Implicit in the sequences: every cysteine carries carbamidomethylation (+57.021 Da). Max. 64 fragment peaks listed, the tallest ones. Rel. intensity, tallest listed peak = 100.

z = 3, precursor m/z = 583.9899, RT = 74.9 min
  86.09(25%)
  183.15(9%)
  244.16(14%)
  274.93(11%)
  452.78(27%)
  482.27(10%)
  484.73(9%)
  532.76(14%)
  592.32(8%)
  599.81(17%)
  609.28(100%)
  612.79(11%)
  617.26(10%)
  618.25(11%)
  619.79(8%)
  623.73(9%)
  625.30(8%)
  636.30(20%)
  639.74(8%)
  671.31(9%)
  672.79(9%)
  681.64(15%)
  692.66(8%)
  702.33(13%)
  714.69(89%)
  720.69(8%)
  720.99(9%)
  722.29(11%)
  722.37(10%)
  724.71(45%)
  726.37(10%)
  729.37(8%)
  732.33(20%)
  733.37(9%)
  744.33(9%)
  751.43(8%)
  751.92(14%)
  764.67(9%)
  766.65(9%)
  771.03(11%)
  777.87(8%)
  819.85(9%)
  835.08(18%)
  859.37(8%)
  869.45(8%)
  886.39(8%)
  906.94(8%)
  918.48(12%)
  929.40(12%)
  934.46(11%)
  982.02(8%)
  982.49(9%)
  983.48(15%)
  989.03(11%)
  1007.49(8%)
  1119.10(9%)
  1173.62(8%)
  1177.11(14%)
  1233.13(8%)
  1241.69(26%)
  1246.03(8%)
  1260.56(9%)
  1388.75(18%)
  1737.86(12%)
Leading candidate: FTLFPIISVSYPTHK (0.90)
Chemical formula: C86H128N18O21
Precursor mass error: -1.3 ppm
Matched intensity: 10%
Bonds covered: 5 of 14
Measured neutral mass: 1748.948 Da
Order not shown by the fragments: F1-T2, P5-I7, S8-Y11, P12-K15
Fragment ions:
  86.09(25%) (?)
  183.15(9%) (?)
  244.16(14%) (?)
  274.93(11%) (?)
  452.78(27%) (?)
  482.27(10%) (y4)
  484.73(9%) (?)
  532.76(14%) (?)
  592.32(8%) (?)
  599.81(17%) (?)
  609.28(100%) (?)
  612.79(11%) (?)
  617.26(10%) (?)
  618.25(11%) (?)
  619.79(8%) (?)
  623.73(9%) (?)
  625.30(8%) (?)
  636.30(20%) (?)
  639.74(8%) (?)
  671.31(9%) (?)
  672.79(9%) (?)
  681.64(15%) (?)
  692.66(8%) (?)
  702.33(13%) (?)
  714.69(89%) (?)
  720.69(8%) (?)
  720.99(9%) (?)
  722.29(11%) (?)
  722.37(10%) (?)
  724.71(45%) (?)
  726.37(10%) (?)
  729.37(8%) (?)
  732.33(20%) (?)
  733.37(9%) (?)
  744.33(9%) (?)
  751.43(8%) (y13^2)
  751.92(14%) (y13^2 M+1)
  764.67(9%) (?)
  766.65(9%) (?)
  771.03(11%) (?)
  777.87(8%) (?)
  819.85(9%) (?)
  835.08(18%) (?)
  859.37(8%) (?)
  869.45(8%) (?)
  886.39(8%) (?)
  906.94(8%) (?)
  918.48(12%) (y8)
  929.40(12%) (?)
  934.46(11%) (?)
  982.02(8%) (?)
  982.49(9%) (?)
  983.48(15%) (?)
  989.03(11%) (?)
  1007.49(8%) (?)
  1119.10(9%) (?)
  1173.62(8%) (?)
  1177.11(14%) (?)
  1233.13(8%) (?)
  1241.69(26%) (y11)
  1246.03(8%) (?)
  1260.56(9%) (?)
  1388.75(18%) (y12)
  1737.86(12%) (?)

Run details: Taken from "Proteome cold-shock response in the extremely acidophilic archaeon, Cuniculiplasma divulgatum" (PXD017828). Sample from Cuniculiplasma divulgatum. Cells bead-beaten in ammonium bicarbonate with protease inhibitors; RapiGest denaturation, DTT/iodoacetamide, overnight trypsin digestion; glycophosphorylase B standard spiked; nanoACQUITY UPLC with SYNAPT G2-Si label-free quantification. Sample conditions: strain: S5 (JCM 30642T); material: cells; medium: modified DSMZ medium 88. The digest was prepared with trypsin.